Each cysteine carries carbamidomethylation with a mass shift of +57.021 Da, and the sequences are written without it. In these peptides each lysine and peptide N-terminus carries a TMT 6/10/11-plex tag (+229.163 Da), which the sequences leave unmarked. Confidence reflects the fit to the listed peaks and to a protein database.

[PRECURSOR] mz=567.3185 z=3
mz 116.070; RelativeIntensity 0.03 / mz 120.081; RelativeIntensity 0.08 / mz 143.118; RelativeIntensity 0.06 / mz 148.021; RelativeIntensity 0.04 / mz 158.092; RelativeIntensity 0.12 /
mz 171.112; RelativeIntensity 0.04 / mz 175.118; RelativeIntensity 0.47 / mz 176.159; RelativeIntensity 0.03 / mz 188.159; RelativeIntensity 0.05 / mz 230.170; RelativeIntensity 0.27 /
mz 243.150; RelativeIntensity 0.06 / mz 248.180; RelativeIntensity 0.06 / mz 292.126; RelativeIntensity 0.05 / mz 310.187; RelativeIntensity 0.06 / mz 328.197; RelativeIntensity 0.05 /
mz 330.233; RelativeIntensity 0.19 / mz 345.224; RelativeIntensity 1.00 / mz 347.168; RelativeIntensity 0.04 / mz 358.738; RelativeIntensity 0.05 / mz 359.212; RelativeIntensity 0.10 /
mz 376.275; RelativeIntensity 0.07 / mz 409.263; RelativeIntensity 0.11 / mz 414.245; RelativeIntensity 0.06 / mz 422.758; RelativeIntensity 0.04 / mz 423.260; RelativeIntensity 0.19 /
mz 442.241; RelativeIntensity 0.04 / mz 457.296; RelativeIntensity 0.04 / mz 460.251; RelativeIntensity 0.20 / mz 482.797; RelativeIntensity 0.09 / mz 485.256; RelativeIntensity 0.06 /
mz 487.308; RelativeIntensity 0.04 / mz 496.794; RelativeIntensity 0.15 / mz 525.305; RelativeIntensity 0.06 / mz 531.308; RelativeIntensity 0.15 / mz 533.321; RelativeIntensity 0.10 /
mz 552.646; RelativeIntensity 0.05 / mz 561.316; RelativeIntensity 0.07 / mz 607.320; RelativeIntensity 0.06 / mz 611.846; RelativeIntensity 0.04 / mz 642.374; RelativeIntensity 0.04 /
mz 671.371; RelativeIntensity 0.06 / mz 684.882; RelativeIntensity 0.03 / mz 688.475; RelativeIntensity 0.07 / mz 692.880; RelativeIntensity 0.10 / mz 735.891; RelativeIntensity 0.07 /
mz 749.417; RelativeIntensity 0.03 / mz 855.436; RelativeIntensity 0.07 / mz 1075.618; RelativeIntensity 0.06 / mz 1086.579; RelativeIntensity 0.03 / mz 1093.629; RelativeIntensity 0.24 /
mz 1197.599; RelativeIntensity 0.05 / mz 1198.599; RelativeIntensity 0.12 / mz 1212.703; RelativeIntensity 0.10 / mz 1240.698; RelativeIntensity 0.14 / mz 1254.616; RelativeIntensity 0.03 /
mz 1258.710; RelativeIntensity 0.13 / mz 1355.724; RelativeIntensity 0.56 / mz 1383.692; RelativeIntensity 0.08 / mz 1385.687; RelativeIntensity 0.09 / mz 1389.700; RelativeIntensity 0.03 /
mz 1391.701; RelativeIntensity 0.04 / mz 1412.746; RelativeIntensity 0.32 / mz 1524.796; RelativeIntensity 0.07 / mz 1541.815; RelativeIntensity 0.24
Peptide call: EKEFTFN(+0.98)GIR [0.99]
Monoisotopic mass: 1698.9347 Da | Precursor error: -0.6 ppm | Order not shown by the fragments: none
Assigned peaks: y3 (345.22) | b7 (1355.72) | y1 (175.12) | b8 (1412.75) | intact tag (230.17) | b5 (1093.63) | y4 (460.25) | b3(2+) (423.26) | b4(2+) (496.79) | b6 (1240.70) | y1-NH3 (158.09) | a6 (1212.70) | b1 (359.21) | Imm-F (120.08) | p-H2O(3+) (561.32) | a2 (688.48) | y7 (855.44) | y5 (607.32) | y9(2+) (671.37) | int GI-CO (143.12) | b5-H2O (1075.62) | b2(2+) (358.74) | y3-NH3 (328.20) | y4-H2O (442.24) | int GI (171.11) | b6-H2O(2+) (611.85) | int KE (487.31)

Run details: The protease used was trypsin. The instrument used was Orbitrap Fusion Lumos.